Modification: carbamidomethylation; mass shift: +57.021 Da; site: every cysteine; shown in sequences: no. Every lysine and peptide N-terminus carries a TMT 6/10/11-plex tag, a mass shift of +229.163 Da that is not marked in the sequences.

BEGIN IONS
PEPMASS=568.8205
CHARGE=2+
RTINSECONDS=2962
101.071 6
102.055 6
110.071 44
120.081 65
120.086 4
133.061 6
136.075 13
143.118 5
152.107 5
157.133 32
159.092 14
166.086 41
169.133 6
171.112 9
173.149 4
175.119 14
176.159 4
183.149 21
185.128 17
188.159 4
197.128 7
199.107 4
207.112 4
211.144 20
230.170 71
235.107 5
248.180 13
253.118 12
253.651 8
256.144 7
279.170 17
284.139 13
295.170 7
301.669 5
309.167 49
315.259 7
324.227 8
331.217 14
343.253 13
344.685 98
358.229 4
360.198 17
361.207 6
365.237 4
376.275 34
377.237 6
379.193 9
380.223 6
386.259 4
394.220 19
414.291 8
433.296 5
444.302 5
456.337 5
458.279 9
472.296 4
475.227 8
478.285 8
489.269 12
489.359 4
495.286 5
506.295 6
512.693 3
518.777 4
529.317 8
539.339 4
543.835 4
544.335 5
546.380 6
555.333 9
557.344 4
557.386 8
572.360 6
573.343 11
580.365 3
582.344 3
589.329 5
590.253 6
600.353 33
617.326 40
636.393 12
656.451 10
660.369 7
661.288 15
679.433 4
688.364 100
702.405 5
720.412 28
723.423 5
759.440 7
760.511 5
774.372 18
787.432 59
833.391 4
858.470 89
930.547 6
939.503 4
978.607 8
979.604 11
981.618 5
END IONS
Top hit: MQQAVAIF, 99%
Chemical formula: C49[13C]4H86N11[15N]O13S; Precursor error: +0.2 ppm; Backbone bonds with an ion: 7 of 7; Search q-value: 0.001; Protein: Polysaccharide biosynthesis tyrosine autokinase (E8L03_20185, A0ABX6NK86); Protein positions: 154-161; Species: Oceanidesulfovibrio marinus; Observed mass: 1135.626 Da; Specificity: one end was not made by the enzyme; Residues the ladder does not order: none
Peak annotations:
* 101.071 = Imm-Q
* 120.081 = Imm-F
* 166.086 = y1
* 230.170 = cleaved tag
* 279.170 = y2
* 361.207 = b1
* 489.269 = b2
* 589.329 = a3
* 617.326 = b3
* 660.369 = a4
* 688.364 = b4
* 759.440 = a5
* 787.432 = b5
* 858.470 = b6

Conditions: The sample was sourced from Oceanidesulfovibrio marinus. The sample: run type: fraction series; strain: CS1; material: cells. Protease: trypsin. Acquired on Q Exactive Plus with HCD.